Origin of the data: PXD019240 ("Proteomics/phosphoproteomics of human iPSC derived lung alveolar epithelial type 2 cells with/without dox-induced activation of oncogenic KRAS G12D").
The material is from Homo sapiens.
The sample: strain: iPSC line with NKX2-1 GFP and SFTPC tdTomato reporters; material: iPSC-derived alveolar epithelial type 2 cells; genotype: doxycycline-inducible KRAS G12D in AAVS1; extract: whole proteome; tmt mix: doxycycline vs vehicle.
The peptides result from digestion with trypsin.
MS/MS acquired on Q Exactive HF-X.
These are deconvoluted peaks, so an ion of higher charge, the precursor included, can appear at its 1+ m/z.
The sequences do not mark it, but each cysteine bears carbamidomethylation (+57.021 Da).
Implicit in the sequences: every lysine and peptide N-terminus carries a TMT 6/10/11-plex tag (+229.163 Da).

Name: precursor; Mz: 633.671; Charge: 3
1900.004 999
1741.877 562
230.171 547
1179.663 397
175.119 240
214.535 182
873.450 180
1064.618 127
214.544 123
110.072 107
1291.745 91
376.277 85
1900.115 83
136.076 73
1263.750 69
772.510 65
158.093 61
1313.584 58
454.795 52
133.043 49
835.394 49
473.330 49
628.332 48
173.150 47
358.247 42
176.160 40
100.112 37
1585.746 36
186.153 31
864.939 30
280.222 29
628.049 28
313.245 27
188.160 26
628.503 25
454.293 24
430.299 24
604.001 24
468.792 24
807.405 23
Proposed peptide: KQGYENLCCLR, confident
Mods: only the fixed ones | Formula: C75[13C]8H137N21[15N]2O23S2 | Bond coverage: 5 of 10 | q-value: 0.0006 | From protein: Protein BUD31 homolog (BUD31, P41223) | Protein positions: 94-104 | Species: Homo sapiens | Observed mass: 1897.991 Da | Stretches of unproven order: K1-Q2, Y4-E5, N6-L7, C8-L10
Marked peaks:
* 133.043 = imm C(cam)
* 136.076 = imm Y
* 158.093 = y1-NH3
* 175.119 = y1
* 230.171 = intact tag
* 358.247 = b2 2+
* 772.510 = b3
* 835.394 = y6
* 1064.618 = b5
* 1263.750 = a7
* 1291.745 = b7